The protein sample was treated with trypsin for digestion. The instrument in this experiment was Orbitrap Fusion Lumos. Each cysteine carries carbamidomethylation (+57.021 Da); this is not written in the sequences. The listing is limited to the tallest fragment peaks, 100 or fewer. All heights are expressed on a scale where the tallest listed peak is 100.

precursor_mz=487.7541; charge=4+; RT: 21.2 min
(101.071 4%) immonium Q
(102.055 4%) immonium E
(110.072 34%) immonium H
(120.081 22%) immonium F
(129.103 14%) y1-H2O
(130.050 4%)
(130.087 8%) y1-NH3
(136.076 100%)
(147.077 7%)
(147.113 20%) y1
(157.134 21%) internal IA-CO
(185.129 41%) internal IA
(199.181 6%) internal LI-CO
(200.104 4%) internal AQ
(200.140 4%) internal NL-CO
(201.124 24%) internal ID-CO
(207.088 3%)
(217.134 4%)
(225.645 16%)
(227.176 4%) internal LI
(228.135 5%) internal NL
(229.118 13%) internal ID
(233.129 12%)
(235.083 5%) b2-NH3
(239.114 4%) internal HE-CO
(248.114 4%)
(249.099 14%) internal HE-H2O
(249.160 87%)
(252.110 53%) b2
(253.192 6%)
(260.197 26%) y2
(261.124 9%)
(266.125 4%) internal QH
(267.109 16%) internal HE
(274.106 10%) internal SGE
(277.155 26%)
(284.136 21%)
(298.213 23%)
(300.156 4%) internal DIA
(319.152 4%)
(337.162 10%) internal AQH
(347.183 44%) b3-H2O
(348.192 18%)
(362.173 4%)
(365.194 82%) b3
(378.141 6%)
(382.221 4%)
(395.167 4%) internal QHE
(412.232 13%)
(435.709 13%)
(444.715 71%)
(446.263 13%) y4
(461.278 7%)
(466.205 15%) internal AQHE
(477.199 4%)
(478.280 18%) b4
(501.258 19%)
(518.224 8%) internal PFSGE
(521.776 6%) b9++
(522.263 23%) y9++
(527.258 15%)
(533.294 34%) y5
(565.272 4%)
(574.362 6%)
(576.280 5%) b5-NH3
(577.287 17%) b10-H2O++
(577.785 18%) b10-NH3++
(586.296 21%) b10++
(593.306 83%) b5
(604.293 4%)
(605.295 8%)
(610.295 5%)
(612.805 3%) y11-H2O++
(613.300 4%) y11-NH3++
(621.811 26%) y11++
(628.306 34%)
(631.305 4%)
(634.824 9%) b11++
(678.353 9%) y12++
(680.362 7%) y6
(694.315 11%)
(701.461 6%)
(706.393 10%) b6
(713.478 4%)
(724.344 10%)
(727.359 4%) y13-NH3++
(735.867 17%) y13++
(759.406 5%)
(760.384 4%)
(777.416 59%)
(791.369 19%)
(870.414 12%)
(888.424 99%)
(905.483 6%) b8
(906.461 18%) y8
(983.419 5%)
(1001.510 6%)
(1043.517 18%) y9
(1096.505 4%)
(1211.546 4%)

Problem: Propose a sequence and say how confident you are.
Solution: HNLIDIAQHEPFSGEIK
Reliability: 99%
Likely also present: YLALLPYTDKHQ, charge 3, m/z 487.93; its peaks: y1 (147.077); b2 (277.155); y2 (284.136); b3 (348.192); y3 (412.232); b4 (461.278); y4 (527.258); b5 (574.362); y5 (628.306); y6 (791.369); y7 (888.424); y8 (1001.510)